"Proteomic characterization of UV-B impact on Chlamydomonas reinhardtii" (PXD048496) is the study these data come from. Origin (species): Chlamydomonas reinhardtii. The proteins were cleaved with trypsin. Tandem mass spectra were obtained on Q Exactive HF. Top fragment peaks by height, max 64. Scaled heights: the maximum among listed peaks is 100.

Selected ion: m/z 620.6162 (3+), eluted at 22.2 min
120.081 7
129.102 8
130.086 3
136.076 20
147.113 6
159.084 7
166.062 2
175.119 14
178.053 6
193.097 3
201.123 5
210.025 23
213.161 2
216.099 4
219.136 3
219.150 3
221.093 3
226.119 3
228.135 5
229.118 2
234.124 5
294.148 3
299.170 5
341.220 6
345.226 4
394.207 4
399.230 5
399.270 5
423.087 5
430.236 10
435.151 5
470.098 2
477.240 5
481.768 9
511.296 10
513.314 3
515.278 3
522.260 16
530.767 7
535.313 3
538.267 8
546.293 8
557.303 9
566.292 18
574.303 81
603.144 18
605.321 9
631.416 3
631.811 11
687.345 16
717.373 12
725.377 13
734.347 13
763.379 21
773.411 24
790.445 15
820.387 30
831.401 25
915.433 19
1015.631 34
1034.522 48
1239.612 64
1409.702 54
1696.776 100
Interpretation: YGDDFDGQTASLC(cam)VRR
Chance of being right: 0.99
Elemental formula: C77H118N24O28S
Monoisotopic mass: 1858.8268 Da
Precursor error: -0.0 ppm
Share of listed intensity explained: 43%
Backbone bonds with an ion: 8 of 15
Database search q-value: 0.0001
Residues whose order the peaks leave open: G7-Q8, T9-A10, S11-R15
Marked peaks:
175.12,y1
790.45,y6
481.77,y8 2+
574.30,y10 2+
631.81,y11 2+
1409.70,y12
820.39,y14 2+
1696.78,y15
221.09,b2
773.41,y6-NH3
193.10,a2
201.12,SL internal
435.15,GDDF internal
120.08,imm(F)
136.08,imm(Y)